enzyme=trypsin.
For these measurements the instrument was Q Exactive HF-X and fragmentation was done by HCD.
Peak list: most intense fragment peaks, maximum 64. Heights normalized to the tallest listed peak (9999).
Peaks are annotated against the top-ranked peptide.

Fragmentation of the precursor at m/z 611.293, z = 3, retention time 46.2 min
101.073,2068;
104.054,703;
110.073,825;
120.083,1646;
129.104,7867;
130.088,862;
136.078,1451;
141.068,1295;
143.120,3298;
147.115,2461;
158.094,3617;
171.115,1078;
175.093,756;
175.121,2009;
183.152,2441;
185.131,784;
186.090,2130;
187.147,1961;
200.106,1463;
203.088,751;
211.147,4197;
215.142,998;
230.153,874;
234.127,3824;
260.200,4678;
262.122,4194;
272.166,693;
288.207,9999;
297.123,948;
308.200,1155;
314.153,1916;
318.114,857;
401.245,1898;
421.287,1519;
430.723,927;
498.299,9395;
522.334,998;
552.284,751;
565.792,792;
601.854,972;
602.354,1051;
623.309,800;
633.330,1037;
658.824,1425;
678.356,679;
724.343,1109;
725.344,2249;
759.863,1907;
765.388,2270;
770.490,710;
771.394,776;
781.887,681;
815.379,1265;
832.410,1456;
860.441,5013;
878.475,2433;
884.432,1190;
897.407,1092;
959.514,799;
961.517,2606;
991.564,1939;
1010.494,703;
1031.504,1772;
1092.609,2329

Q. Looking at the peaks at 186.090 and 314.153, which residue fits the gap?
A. The gap comes to 128.063. The residue that fits is glutamine (Q), residue mass 128.059.

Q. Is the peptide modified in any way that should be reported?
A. No, there is none to report.

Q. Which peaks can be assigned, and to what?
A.
| m/z | ion |
|---|---|
| 175.121 | y1 |
| 288.207 | y2 |
| 633.330 | y5 |
| 884.432 | y7 |
| 1031.504 | y8 |
| 565.792 | y9 2+ |
| 623.309 | y10 2+ |
| 658.824 | y11 2+ |
| 724.343 | y12 2+ |
| 759.863 | y13 2+ |
| 186.090 | b2 |
| 314.153 | b3 |
| 815.379 | y14-NH3 2+ |
| 297.123 | b3-NH3 |
| 158.094 | a2 |
| 318.114 | int(MAD) |
| 101.073 | imm Q |
| 104.054 | imm M |
| 110.073 | imm H |
| 120.083 | imm F |

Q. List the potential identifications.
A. NAQAMADVFNHTEDIR (confidence 99%)
Looks chimeric with: KTILSTMADIK [z=2] - y1 147.115, b2 230.153, y2 260.200, y6 678.356, y7 765.388, y8 878.475, b9 961.517, y9 991.564, y10 1092.609